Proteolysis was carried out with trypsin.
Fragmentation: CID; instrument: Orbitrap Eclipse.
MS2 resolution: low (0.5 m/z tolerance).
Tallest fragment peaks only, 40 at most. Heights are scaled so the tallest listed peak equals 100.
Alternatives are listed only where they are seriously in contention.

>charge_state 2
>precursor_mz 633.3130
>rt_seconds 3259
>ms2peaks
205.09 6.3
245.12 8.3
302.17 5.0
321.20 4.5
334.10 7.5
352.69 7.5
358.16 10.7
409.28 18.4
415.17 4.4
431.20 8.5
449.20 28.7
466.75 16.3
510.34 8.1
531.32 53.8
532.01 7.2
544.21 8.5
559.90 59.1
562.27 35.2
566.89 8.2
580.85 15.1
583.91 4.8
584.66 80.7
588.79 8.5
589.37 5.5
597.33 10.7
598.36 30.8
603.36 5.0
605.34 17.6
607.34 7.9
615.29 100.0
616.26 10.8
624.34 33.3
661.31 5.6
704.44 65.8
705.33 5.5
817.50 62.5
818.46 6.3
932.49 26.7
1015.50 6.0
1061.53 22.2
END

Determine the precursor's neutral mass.
M = (m/z − 1.00728) × 2 = 1264.611 Da.

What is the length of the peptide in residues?
Peptide length = 10 residues.

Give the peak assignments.
205.09: y2 +GE
334.10: y3 +E
449.20: y4 +D
562.27: y5 +L
661.31: y6 +V
605.34: b4
704.44: b5 +V
817.50: b6 +L
932.49: b7 +D
1061.53: b8 +E
431.20: y4-H2O
544.21: y5-H2O
624.34: precursor-H2O 2+
705.33: b5 13C
818.46: b6 13C

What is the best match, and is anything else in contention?
(+304.21)-GGDAVLDEGE
Confidence: 99%